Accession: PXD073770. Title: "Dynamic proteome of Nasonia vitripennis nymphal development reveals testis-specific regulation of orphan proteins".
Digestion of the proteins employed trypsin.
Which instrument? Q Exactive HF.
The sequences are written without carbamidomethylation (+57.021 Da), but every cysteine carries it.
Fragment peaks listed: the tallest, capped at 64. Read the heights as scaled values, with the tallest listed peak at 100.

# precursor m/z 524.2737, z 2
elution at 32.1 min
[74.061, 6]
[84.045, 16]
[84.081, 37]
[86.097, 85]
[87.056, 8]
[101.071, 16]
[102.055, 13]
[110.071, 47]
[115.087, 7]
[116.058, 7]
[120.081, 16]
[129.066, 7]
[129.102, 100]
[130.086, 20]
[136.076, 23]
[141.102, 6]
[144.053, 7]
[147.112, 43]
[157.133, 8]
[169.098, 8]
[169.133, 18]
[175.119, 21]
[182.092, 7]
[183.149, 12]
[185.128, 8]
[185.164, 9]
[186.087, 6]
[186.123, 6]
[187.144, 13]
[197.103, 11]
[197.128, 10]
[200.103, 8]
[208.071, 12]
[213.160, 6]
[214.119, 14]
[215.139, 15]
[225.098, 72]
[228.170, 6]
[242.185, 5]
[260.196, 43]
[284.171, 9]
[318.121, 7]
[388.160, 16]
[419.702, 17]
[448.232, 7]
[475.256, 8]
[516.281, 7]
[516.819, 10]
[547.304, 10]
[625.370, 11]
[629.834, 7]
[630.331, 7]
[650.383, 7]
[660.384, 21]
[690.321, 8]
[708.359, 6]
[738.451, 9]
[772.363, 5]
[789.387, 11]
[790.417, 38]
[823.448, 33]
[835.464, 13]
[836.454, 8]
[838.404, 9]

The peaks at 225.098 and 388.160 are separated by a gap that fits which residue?
The gap amounts to 163.062; the matching residue is tyrosine (Y) at residue mass 163.063.

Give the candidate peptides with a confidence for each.
SHYLVICR, probability 0.99

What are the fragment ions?
86.10 Imm-L/I; 225.10 b2; 110.07 Imm-H; 823.45 y6; 136.08 Imm-Y; 175.12 y1; 660.38 y5; 388.16 b3; 197.10 a2; 547.30 y4; 318.12 y2-NH3; 448.23 y3

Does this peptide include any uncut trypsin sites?
Count: 0.

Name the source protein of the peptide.
Uncharacterized protein (A0A7M7IMZ6), residues 294 to 301.

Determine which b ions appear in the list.
b2 and b3.